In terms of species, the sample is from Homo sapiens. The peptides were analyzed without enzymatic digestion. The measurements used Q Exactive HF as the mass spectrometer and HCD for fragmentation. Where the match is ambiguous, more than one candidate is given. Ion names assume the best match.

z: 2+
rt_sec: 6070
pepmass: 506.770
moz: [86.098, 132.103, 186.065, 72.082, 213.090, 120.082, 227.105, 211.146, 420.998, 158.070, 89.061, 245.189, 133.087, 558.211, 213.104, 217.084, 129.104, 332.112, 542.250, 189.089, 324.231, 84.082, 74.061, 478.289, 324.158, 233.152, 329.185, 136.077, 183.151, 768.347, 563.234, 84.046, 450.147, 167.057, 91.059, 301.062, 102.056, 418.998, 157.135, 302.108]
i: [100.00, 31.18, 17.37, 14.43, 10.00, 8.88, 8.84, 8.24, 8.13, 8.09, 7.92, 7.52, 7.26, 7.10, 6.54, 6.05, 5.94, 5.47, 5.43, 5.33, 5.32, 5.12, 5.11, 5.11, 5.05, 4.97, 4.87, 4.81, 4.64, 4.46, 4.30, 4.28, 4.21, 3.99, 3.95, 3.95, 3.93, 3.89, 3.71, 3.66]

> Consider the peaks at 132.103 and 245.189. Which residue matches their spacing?
The residue mass of leucine or isoleucine (L/I) is 113.084, which matches the gap of 113.086.

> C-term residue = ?
Leucine or isoleucine, L/I.

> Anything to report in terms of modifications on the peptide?
No reportable modification.

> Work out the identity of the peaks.
84.046 imm. E-H2O; 86.098 imm. L/I; 102.056 imm. E; 132.103 y1; 183.151 int PL-CO; 189.089 a2; 211.146 int PL; 213.090 int DP; 217.084 b2; 227.105 int PE; 245.189 y2; 324.158 int PEP; 324.231 int PLL; 332.112 b3; 558.211 b5; 768.347 b7

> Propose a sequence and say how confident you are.
SEDPEPLLL
Confidence: very strong

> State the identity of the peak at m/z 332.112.
m/z 332.112 is due to b3, that is, the first 3 residues (SED), charge 1+.